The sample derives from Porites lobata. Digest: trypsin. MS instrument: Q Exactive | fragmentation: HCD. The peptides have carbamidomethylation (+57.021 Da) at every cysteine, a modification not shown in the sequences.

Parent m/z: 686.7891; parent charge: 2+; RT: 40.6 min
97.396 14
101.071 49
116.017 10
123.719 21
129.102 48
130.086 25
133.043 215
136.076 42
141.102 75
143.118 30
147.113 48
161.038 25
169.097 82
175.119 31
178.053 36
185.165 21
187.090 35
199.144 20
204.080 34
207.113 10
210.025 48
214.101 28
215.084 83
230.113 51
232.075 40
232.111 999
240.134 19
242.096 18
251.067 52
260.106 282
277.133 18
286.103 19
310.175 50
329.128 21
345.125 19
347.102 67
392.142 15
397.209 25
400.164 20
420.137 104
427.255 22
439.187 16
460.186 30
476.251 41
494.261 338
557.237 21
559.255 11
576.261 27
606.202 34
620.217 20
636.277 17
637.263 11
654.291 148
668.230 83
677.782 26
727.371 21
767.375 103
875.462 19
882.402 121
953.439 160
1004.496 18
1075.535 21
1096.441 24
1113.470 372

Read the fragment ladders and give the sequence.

The uncharged mass of the precursor at m/z 686.7891 (2+) is 1371.564 Da.

y series (read from the C-terminus; start 19.018, water plus a proton):
y1 147.113: +128.095 = K
y2 310.175: +163.062 = Y
y3 397.209: +87.034 = S
y4 494.261: +97.052 = P
y5 654.291: +160.030 = C(+57.02)
y6 767.375: +113.084 = L/I
y7 882.402: +115.027 = D
y8 953.439: +71.037 = A
y9 1113.470: +160.031 = C(+57.02)
MH+ - last y ion: 259.10 = perhaps C(+57.02) + V, or M + Q (order unknown)

Series: b; read from: N-terminus; start: a proton (1.007):
b2 260.106: +259.099 = perhaps C(+57.02) + V, or M + Q (order unknown)
b3 420.137: +160.031 = C(+57.02)
b ion 606.202: +186.065 = perhaps W, or A + D, or E + G (order unknown)

Result: <259.099>CADLCPSYK, incomplete where a mass is shown. L = Leu or Ile.

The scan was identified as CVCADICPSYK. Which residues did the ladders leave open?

- C[+57.0215]V: calculated 259.099, observed 259.099
Total: 1371.562 Da calculated, 1371.564 Da from the precursor.

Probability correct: 99%
Fragment assignments: 129.102: y1-H2O, 130.086: y1-NH3, 133.043: a1, 136.076: immonium Y, 147.113: y1, 204.080: int(CA-CO), 232.075: int(CA), 232.111: a2, 242.096: b2-H2O, 260.106: b2, 310.175: y2, 345.125: int(CPS), 347.102: int(CAD), 392.142: a3, 397.209: y3, 420.137: b3, 460.186: int(CADI), 476.251: y4-H2O, 494.261: y4, 557.237: y9(2+), 606.202: b5, 636.277: y5-H2O, 637.263: y5-NH3, 654.291: y5, 677.782: precursor-H2O(2+), 767.375: y6, 882.402: y7, 953.439: y8, 1096.441: y9-NH3, 1113.470: y9